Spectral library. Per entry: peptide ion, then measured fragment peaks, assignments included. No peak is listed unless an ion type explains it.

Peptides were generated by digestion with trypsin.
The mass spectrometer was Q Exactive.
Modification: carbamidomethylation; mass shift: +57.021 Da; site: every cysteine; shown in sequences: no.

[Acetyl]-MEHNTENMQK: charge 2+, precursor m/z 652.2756
<peaks>
101.072 [8.8] "imm Q"
102.055 [16.0] "imm E"
104.053 [23.5] "imm M"
110.072 [100.0] "imm H"
129.102 [67.1] "y1-H2O"
130.086 [25.5] "y1-NH3"
147.113 [26.2] "y1"
258.146 [11.8] "y2-NH3"
275.173 [10.6] "y2"
392.655 [51.2] "b6++"
440.160 [26.9] "b3"
554.202 [23.3] "b4"
655.251 [20.5] "b5"
750.347 [17.6] "y6"
784.297 [22.4] "b6"
864.389 [29.3] "y7"
881.306 [27.3] "b7-NH3"
898.335 [93.0] "b7"
</peaks>
ID confidence: almost certain

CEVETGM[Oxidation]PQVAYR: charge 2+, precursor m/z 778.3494
<peaks>
133.044 [14.2] "a1"
175.119 [28.0] "y1"
226.119 [7.5] "internal-PQ"
262.086 [54.7] "a2"
290.081 [100.0] "b2"
338.187 [9.9] "y2"
361.153 [10.4] "a3"
389.150 [26.7] "b3"
409.221 [16.9] "y3"
733.399 [65.5] "y6"
873.460 [47.4] "y8-CH4SO"
974.499 [68.6] "y9-CH4SO"
1103.543 [32.6] "y10-CH4SO"
1167.545 [16.0] "y10"
</peaks>
ID confidence: almost certain

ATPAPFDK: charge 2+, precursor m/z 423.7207
<peaks>
120.081 [45.2] "imm F"
129.102 [36.2] "y1-H2O"
130.086 [16.9] "y1-NH3"
145.097 [54.6] "a2"
147.112 [27.8] "y1"
173.092 [18.3] "b2"
262.139 [46.8] "y2"
360.155 [38.4] "internal-PFD"
409.206 [18.7] "y3"
413.215 [3.8] "internal-PAPF"
488.247 [4.0] "y4-H2O"
506.259 [100.0] "y4"
528.241 [4.4] "internal-PAPFD"
577.291 [26.0] "y5"
674.348 [36.1] "y6"
</peaks>
ID confidence: almost certain